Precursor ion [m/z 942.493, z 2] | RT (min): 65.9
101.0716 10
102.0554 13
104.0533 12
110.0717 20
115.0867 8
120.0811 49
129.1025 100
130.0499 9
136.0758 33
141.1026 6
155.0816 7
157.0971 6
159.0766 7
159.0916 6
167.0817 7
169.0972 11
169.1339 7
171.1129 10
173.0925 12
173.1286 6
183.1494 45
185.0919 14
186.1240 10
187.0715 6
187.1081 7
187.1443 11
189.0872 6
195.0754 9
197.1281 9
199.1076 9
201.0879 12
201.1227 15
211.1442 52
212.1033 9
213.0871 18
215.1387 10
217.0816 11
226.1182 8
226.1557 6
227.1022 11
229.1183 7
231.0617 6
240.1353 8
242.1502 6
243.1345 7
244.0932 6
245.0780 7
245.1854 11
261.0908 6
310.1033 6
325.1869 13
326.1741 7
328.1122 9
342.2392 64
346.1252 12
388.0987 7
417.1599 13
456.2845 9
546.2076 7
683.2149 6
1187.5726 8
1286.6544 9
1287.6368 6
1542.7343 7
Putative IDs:
- GKMQGSLEDQIVAANPLL (prob. 90%)
Modified residues: none
Calculated mass: 1882.9822 Da
Intensity explained: 19%
Bonds covered: 6 of 17
Ion assignments: 342.2392 (y3), 102.0554 (imm E), 104.0533 (imm M), 245.1854 (y2), 169.0972 (b2-NH3), 186.1240 (b2), 101.0716 (imm Q), 1286.6544 (b12), 456.2845 (y4), 1187.5726 (b11), 1542.7343 (b15)

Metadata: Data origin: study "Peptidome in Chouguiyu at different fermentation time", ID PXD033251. The sample comes from Siniperca chuatsi. The sample: material: fermented fish (Chouguiyu); treatment: spontaneous fermentation; time: 8 days fermentation; extract: peptide extract (0.01 M HCl, ethanol deproteinised). Digestion: none; peptides measured without protease treatment. Tandem mass spectra were obtained on Q Exactive HF by means of HCD fragmentation.